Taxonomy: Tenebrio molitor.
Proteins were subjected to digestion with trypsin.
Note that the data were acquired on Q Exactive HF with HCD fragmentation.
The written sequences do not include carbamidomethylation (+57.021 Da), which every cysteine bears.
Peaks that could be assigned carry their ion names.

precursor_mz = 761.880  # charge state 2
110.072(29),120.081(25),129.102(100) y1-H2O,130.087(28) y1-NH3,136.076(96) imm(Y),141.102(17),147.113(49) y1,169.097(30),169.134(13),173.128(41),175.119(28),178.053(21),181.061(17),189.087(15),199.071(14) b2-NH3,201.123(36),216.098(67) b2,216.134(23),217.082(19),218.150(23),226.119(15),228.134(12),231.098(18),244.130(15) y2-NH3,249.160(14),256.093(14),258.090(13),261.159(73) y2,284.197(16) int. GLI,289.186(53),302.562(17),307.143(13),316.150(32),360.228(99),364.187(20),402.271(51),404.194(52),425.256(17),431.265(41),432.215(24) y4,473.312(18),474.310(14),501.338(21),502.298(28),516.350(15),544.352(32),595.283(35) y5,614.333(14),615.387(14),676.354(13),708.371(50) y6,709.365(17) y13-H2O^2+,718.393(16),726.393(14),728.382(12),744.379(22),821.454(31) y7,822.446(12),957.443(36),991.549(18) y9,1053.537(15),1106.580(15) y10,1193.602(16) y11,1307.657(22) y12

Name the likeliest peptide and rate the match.
SQNSDGLILYNGNK (99%)